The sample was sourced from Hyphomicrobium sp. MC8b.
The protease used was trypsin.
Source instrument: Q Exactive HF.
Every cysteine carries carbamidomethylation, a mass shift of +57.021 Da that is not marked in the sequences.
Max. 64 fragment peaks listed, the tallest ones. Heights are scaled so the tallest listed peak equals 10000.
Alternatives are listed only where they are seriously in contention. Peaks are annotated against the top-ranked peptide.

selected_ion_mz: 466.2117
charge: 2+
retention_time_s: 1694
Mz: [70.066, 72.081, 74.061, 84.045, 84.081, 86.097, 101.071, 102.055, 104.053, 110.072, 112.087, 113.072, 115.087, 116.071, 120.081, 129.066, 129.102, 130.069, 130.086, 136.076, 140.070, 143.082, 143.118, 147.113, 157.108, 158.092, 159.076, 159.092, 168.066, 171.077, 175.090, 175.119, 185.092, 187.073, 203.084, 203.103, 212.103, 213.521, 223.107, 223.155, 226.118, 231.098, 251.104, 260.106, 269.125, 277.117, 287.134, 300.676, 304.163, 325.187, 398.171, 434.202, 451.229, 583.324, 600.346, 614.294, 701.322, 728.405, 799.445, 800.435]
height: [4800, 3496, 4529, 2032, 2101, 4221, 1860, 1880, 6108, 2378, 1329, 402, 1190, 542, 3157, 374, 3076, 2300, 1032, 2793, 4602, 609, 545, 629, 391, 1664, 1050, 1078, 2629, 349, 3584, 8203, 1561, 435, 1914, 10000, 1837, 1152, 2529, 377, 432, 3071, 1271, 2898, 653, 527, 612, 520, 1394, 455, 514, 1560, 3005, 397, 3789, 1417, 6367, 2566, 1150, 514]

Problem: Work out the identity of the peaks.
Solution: a1 at 74.061, imm E-H2O at 84.045, imm E at 102.055, imm R-NH3 at 112.087, imm F at 120.081, imm Y at 136.076, y1-H2O at 157.108, y1-NH3 at 158.092, y1 at 175.119, a2 at 203.103, b2 at 231.098, y2-NH3 at 287.134, y2 at 304.163, SYF internal at 398.171, y3-NH3 at 434.202, y3 at 451.229, y4 at 614.294, y5 at 701.322

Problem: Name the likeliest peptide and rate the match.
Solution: TESYFER
Probability correct: 99%

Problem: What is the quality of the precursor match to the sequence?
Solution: Theoretical m/z = 466.2114, thus error = +0.6 ppm.

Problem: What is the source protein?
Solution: Peptide/nickel transport system substrate-binding protein (SAMN04488557_3708, A0A1I7NV15, Hyphomicrobium facile), residues 352 to 358.

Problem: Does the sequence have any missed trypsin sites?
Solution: No missed sites.

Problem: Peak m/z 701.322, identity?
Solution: For m/z 701.322, the assignment is y5: the last 5 residues (SYFER), charge 1+.